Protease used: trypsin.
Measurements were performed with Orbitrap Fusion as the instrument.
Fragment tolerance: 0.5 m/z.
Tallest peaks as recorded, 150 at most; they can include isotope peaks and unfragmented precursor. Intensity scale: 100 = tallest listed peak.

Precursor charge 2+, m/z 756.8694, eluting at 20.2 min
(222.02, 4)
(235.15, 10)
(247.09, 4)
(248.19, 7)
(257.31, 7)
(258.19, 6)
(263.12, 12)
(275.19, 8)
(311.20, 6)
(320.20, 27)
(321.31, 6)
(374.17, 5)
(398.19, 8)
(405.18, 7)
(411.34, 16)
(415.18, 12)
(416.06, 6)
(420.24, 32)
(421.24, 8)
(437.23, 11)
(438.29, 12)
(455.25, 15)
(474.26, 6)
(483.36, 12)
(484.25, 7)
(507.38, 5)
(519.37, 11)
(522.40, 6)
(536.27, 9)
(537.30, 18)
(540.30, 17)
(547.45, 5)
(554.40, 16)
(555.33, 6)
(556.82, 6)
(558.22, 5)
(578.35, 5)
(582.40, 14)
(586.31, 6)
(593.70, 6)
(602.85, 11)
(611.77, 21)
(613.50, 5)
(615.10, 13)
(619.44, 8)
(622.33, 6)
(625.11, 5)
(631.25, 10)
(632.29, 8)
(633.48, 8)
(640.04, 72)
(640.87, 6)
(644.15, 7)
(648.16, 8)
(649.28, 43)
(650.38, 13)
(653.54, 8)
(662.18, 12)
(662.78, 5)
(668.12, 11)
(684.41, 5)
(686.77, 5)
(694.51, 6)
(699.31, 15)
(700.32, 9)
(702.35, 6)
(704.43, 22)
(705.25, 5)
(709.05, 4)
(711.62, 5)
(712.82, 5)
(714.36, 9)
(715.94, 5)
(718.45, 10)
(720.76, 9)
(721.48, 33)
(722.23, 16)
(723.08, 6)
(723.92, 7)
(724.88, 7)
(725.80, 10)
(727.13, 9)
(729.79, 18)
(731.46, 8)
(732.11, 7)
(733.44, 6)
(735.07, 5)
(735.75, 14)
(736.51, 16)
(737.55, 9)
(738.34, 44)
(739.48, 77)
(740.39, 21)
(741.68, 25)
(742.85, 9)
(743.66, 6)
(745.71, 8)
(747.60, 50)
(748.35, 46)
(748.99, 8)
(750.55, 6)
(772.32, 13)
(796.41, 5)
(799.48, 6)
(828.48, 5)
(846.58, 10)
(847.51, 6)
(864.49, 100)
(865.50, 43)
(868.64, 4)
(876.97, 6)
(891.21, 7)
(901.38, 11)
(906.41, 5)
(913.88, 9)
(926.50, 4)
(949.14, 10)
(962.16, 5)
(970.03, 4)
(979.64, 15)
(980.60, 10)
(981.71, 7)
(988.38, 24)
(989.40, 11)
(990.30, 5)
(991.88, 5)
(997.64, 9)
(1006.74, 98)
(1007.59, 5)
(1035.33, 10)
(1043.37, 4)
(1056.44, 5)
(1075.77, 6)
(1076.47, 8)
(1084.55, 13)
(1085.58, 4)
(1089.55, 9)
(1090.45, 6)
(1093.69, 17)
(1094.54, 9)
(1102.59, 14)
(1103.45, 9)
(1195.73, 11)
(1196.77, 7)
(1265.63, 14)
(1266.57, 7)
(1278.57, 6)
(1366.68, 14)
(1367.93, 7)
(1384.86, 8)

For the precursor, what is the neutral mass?
1511.724 Da [(m/z − 1.00728) × 2].

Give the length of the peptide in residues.
Peptide length = 13 residues.

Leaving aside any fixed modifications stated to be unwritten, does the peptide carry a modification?
No modifications to list.

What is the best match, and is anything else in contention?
{"AYGQNDPVKEYTK": "high, 99%"}

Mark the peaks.
b2 = 235.15; y2 = 248.19; y3 = 411.34; b4 = 420.24; b4 isotope = 421.24; y4 = 540.30; b6-H2O = 631.25; y11^2 = 640.04; b6 = 649.28; y12^2 = 721.48; precursor-H2O^2 = 747.60; b8-NH3 = 828.48; y7 = 864.49; y7 isotope = 865.50; y8 = 979.64; y8 isotope = 980.60; b10-H2O = 1084.55; y9 = 1093.69; y9 isotope = 1094.54; b10 = 1102.59; b10 isotope = 1103.45; b11 = 1265.63; b11 isotope = 1266.57; y11 = 1278.57; b12 = 1366.68

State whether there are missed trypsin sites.
Cleavage was missed after K9, for a total of 1.